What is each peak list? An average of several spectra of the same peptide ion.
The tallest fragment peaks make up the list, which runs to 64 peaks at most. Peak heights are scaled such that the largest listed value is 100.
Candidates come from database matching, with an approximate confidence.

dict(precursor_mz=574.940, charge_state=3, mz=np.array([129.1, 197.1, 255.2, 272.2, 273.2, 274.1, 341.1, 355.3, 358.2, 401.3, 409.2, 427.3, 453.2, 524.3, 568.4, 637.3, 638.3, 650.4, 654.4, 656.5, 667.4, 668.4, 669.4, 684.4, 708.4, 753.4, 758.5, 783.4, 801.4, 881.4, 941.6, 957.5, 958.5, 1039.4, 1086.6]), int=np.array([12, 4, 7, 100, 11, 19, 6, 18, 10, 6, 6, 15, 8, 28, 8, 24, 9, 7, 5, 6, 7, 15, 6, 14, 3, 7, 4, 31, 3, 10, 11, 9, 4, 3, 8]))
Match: DNKGGLVSADELAT[+79.9663]PR
Probability correct: 0.99
Also possible: none
Molecular formula: C68H116N21O29P
Cleavages seen: 8 of 15
Identified fragments:
255.2 y2-NH3+
272.2 y2+
355.3 y3-H3PO4+
358.2 b3+
453.2 y3+
524.3 y4+
637.3 y5+
638.3 y5+ isotope
656.5 a7+
667.4 b7-NH3+
668.4 y6-H3PO4+
669.4 y6-H3PO4+ isotope
684.4 b7+
753.4 b8-H2O+
783.4 y7-H3PO4+
881.4 y7+
941.6 y9-H3PO4+
957.5 b10+
958.5 b10+ isotope
1039.4 y9+
1086.6 b11+

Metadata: The sample originates from Zea mays. Fragmented using HCD. Low-resolution MS/MS; allow 0.5 m/z on fragment masses.